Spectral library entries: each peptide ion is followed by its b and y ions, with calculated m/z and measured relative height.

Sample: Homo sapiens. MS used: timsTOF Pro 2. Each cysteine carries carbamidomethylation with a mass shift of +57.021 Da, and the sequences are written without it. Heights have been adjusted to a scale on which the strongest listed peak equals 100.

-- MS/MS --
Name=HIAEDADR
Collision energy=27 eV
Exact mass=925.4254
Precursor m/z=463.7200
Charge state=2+
251.150   20 (b2), 290.146   17 (y2), 361.183   24 (y3), 476.210   16 (y4), 566.257   25 (b5), 605.253   28 (y5), 637.294   12 (b6), 676.290   100 (y6),
752.321   13 (b7), 789.374   29 (y7)

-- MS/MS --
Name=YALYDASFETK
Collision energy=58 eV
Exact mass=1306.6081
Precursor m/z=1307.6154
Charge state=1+
235.108   86 (b2), 511.255   52 (b4), 524.271   49 (y4), 611.304   100 (y5), 626.282   73 (b5), 682.341   96 (y6), 697.319   70 (b6), 784.351   56 (b7),
797.368   84 (y7), 931.420   91 (b8), 960.431   52 (y8), 1060.462   59 (b9), 1073.515   13 (y9), 1144.552   48 (y10), 1161.510   28 (b10)

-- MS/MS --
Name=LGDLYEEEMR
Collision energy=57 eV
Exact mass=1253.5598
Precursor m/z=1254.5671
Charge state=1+
286.140   100 (b3), 306.159   72 (y2), 435.202   44 (y3), 564.245   74 (y4), 691.330   29 (b6), 949.415   31 (b8), 969.435   46 (y7), 1080.455   10 (b9),
1084.462   10 (y8)

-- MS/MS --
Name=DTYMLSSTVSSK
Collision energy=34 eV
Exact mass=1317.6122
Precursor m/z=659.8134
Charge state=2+
217.082   8 (b2), 234.145   14 (y2), 321.177   14 (y3), 380.145   29 (b3), 420.245   11 (y4), 511.186   15 (b4), 521.293   24 (y5), 608.325   15 (y6),
624.270   8 (b5), 695.357   100 (y7), 711.302   5 (b6), 808.441   43 (y8), 939.482   32 (y9), 1102.545   10 (y10)

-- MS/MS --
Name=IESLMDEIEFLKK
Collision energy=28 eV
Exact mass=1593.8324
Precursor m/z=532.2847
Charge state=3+
330.166   30 (b3), 388.292   27 (y3), 389.247   25 (y6^2), 443.250   4 (b4), 511.282   34 (y8^2), 535.360   53 (y4), 574.291   17 (b5), 576.802   28 (y9^2),
633.344   17 (y10^2), 664.403   39 (y5), 676.860   100 (y11^2), 689.317   18 (b6), 741.381   42 (y12^2), 777.487   28 (y6), 818.360   21 (b7), 906.529   36 (y7),
1021.556   20 (y8), 1152.597   25 (y9), 1265.681   3 (y10)

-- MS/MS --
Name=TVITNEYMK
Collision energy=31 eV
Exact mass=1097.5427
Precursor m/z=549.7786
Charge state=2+
201.123   6 (b2), 278.153   9 (y2), 314.207   6 (b3), 415.255   3 (b4), 441.217   7 (y3), 570.259   15 (y4), 658.341   7 (b6), 684.302   25 (y5),
785.350   51 (y6), 821.404   4 (b7), 898.434   100 (y7), 997.502   4 (y8)